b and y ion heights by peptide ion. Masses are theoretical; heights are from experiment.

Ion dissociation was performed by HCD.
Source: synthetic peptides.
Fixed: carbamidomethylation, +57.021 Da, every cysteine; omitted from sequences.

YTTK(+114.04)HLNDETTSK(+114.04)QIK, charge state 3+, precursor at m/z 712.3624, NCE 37
m=818.473;h=100 y6
m=919.521;h=86 y7
m=717.425;h=79 y5
m=147.113;h=51 y1
m=1277.633;h=42 y10
m=630.393;h=33 y4
m=764.392;h=33 y12²⁺
m=265.118;h=32 b2
m=260.197;h=30 y2
m=388.255;h=30 y3
m=1048.563;h=27 y8
m=1163.590;h=24 y9
m=1390.717;h=17 y11
m=745.363;h=15 b5
m=1087.517;h=15 b8
m=858.447;h=13 b6
m=885.461;h=13 y13²⁺
m=972.490;h=12 b7

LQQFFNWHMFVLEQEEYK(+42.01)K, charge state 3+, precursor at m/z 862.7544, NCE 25
m=1173.057;h=100 y17²⁺
m=1109.027;h=50 y16²⁺
m=242.150;h=45 b2
m=1035.493;h=24 y15²⁺
m=1108.552;h=21 y8
m=995.468;h=16 y7
m=370.208;h=14 b3
m=866.425;h=12 y6
m=961.959;h=12 y14²⁺
m=1207.620;h=9 y9
m=738.367;h=8 y5
m=739.856;h=8 b11²⁺
m=480.282;h=7 y3
m=690.321;h=7 b10²⁺
m=904.937;h=7 y13²⁺
m=147.113;h=6 y1
m=811.898;h=6 y12²⁺
m=1354.689;h=6 y10
m=317.218;h=5 y2
m=609.324;h=5 y4
m=517.277;h=4 b4
m=1478.704;h=4 b11
m=1485.729;h=4 y11
m=551.267;h=2 b8²⁺
m=616.787;h=2 b9²⁺
m=796.398;h=2 b12²⁺
m=860.919;h=2 b13²⁺
m=989.469;h=2 b15²⁺
m=1220.575;h=2 b18²⁺
m=1622.788;h=2 y12
m=554.780;h=1 y8²⁺

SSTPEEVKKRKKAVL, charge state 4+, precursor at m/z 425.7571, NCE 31
m=475.636;h=100 y12³⁺
m=712.951;h=32 y12²⁺
m=509.319;h=20 y13³⁺
m=664.425;h=20 y11²⁺
m=599.903;h=11 y10²⁺
m=175.071;h=9 b2
m=132.102;h=7 y1
m=535.382;h=5 y9²⁺
m=357.257;h=3 y9³⁺
m=485.848;h=3 y8²⁺
m=231.170;h=1 y2
m=443.286;h=1 y11³⁺

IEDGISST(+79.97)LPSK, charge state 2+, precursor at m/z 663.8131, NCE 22
m=799.360;h=100 y7
m=1084.492;h=75 y10
m=243.134;h=72 b2
m=331.198;h=48 y3
m=528.266;h=35 b5
m=415.182;h=27 b4
m=969.465;h=22 y9
m=358.161;h=19 b3
m=712.328;h=13 y6
m=444.282;h=10 y4
m=607.271;h=8 y11²⁺
m=912.444;h=8 y8
m=1213.535;h=8 y11
m=996.429;h=7 b9
m=542.750;h=4 y10²⁺
m=147.113;h=3 y1
m=234.145;h=3 y2
m=625.296;h=3 y5
m=883.344;h=2 b8

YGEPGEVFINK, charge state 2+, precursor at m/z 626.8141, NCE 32
m=903.493;h=100 y8
m=221.092;h=88 b2
m=452.250;h=65 y8²⁺
m=521.308;h=31 y4
m=261.156;h=29 y2
m=350.135;h=25 b3
m=806.441;h=25 y7
m=620.377;h=18 y5
m=374.240;h=15 y3
m=1089.557;h=12 y10
m=147.113;h=8 y1
m=749.419;h=7 y6
m=1032.536;h=3 y9
m=633.251;h=2 b6
m=732.320;h=2 b7
m=447.187;h=1 b4
m=879.388;h=1 b8

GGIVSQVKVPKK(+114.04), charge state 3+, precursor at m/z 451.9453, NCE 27
m=563.851;h=100 y9²⁺
m=514.317;h=51 y8²⁺
m=486.303;h=19 y3
m=620.393;h=15 y10²⁺
m=228.134;h=11 b3
m=713.467;h=9 y5
m=261.156;h=8 y1
m=585.372;h=7 y4
m=115.050;h=5 b2
m=812.535;h=5 y6
m=470.801;h=4 y7²⁺
m=327.203;h=2 b4
m=414.235;h=2 b5
m=648.904;h=2 y11²⁺
m=389.251;h=1 y2
m=406.771;h=1 y6²⁺

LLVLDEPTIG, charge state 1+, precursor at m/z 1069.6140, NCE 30
m=387.224;h=100 y4
m=227.175;h=74 b2
m=326.244;h=69 b3
m=683.397;h=22 b6
m=554.355;h=21 b5
m=189.123;h=13 y2
m=439.328;h=12 b4
m=290.171;h=8 y3
m=881.498;h=7 b8
m=516.266;h=6 y5
m=994.582;h=2 b9

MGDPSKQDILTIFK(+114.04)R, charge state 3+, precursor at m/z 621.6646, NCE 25
m=778.457;h=100 y5
m=564.325;h=86 y3
m=972.445;h=62 b9
m=677.409;h=44 y4
m=859.361;h=37 b8
m=891.541;h=34 y6
m=780.449;h=30 y12²⁺
m=593.792;h=24 b11²⁺
m=486.726;h=22 b9²⁺
m=866.473;h=22 y14²⁺
m=175.119;h=21 y1
m=744.334;h=21 b7
m=1085.530;h=21 b10
m=446.274;h=16 y6²⁺
m=430.184;h=15 b8²⁺
m=304.096;h=13 b3
m=389.732;h=13 y5²⁺
m=417.257;h=13 y2
m=543.268;h=11 b10²⁺
m=1186.577;h=10 b11
m=339.208;h=9 y4²⁺
m=650.334;h=9 b12²⁺
m=837.962;h=6 y13²⁺

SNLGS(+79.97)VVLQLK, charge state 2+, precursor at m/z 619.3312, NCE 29
m=202.082;h=100 b2
m=600.408;h=38 y5
m=501.340;h=35 y4
m=923.496;h=31 y8
m=260.197;h=19 y2
m=1036.580;h=17 y9
m=315.166;h=15 b3
m=388.255;h=15 y3
m=518.794;h=15 y9²⁺
m=866.475;h=13 y7
m=699.476;h=12 y6
m=147.113;h=11 y1
m=372.188;h=3 b4

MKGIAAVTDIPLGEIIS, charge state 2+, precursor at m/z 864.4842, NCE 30
m=1000.550;h=100 b10
m=1396.750;h=57 b14
m=698.879;h=50 b14²⁺
m=728.419;h=50 y7
m=219.134;h=45 y2
m=671.391;h=44 b7
m=887.466;h=29 b9
m=572.323;h=19 b6
m=1509.834;h=18 b15
m=1210.686;h=14 b12
m=501.285;h=13 b5
m=755.421;h=12 b15²⁺
m=549.305;h=10 b11²⁺
m=430.248;h=9 b4
m=772.439;h=9 b8
m=634.358;h=8 b13²⁺
m=1267.708;h=7 b13
m=260.143;h=6 b2
m=332.218;h=5 y3
m=500.778;h=5 b10²⁺
m=841.503;h=5 y8
m=1097.602;h=5 b11
m=444.236;h=4 b9²⁺
m=605.847;h=4 b12²⁺
m=317.164;h=2 b3
m=461.261;h=2 y4
m=518.282;h=2 y5
m=1057.578;h=2 y10
m=631.366;h=1 y6

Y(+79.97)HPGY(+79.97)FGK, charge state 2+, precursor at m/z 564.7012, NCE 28
m=748.307;h=100 y6
m=381.096;h=99 b2
m=982.290;h=11 b7
m=443.186;h=8 y7²⁺
m=147.113;h=6 y1
m=651.254;h=6 y5
m=778.200;h=6 b5
m=351.203;h=5 y3
m=204.134;h=4 y2
m=925.268;h=4 b6
m=594.232;h=3 y4
m=374.657;h=1 y6²⁺